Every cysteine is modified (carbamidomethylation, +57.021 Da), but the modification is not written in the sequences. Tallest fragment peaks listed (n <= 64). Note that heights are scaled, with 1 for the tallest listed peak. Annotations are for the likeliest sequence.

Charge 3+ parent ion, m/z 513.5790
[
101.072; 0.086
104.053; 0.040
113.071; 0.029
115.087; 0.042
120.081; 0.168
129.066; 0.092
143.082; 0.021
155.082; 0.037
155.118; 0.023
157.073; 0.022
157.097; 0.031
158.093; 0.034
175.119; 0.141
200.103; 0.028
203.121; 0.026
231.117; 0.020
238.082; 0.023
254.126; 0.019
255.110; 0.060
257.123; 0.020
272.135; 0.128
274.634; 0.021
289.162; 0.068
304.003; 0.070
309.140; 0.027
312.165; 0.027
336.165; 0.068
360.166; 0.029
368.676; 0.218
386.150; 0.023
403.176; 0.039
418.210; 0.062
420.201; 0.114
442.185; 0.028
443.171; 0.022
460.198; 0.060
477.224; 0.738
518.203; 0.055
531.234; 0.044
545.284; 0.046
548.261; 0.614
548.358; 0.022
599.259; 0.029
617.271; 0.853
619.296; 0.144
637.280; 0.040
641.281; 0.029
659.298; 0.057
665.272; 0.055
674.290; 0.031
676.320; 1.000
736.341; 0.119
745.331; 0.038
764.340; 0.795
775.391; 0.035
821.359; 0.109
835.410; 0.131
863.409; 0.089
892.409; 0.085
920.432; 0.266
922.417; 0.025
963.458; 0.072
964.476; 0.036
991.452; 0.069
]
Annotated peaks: 101.072 [internal GA-CO], 104.053 [imm M], 115.087 [internal AA-CO], 120.081 [imm F], 129.066 [internal GA], 143.082 [internal AA], 157.097 [internal VG], 158.093 [y1-NH3+], 175.119 [y1+], 200.103 [internal GAA], 203.121 [a2+], 231.117 [b2+], 257.123 [internal GAAG], 272.135 [y2-NH3+], 274.634 [y5++], 289.162 [y2+], 309.140 [b5++], 403.176 [y3-NH3+], 420.201 [y3+], 460.198 [y4-NH3+], 477.224 [y4+], 518.203 [internal MRDD], 531.234 [y5-NH3+], 548.261 [y5+], 599.259 [b5-H2O+], 617.271 [b5+], 619.296 [y6+], 659.298 [y7-NH3+], 674.290 [b13-NH3++], 676.320 [y7+], 736.341 [a6+], 764.340 [b6+], 775.391 [y8+], 835.410 [a7+], 863.409 [b7+], 920.432 [b8+]
Ranked matches: {"VMRDDFVGAAGMNR": "confident, 99%"}
Molecular formula: C63H103N21O20S2; Theoretical neutral mass: 1537.7130 Da; Precursor mass error: +1.4 ppm; Bonds covered: 10 of 13; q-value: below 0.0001; Protein's organism: Helicobacter cinaedi; Neutral mass: 1537.715 Da; Order taken from the database: V1-M2, R3-D5

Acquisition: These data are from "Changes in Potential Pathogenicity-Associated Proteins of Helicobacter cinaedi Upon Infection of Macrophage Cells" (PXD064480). This sample is of Helicobacter cinaedi CCUG 18818 = ATCC BAA-847 origin. The digest was prepared with trypsin. Mass spectrometer used: Q Exactive HF.